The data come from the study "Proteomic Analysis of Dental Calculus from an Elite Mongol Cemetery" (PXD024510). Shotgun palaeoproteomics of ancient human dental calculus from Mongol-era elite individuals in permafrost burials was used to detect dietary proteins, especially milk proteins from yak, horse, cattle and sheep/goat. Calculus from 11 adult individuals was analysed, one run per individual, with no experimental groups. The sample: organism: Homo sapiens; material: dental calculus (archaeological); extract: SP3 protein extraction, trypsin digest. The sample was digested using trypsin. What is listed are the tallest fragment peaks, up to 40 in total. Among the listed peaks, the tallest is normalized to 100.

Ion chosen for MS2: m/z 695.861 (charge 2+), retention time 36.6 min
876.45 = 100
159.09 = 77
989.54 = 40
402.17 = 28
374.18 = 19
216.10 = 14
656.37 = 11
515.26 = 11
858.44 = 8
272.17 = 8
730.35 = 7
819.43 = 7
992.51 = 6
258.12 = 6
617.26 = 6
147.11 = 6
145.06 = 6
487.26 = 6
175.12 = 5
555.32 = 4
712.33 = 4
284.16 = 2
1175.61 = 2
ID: SGAWLGYTGHTIK
P(correct): 0.99
Next best: none
Explained intensity: 90%; Cleavages seen: 8 of 12; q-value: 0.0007; Observed mass: 1389.707 Da
Peak labels: 876.45: y8; 159.09: W immonium; 989.54: y9; 402.17: b4; 374.18: a4; 216.10: b3; 656.37: y6; 515.26: b5; 858.44: y8-H2O; 819.43: y7; 258.12: int(AW); 147.11: y1; 145.06: b2; 487.26: a5; 555.32: y5; 1175.61: y10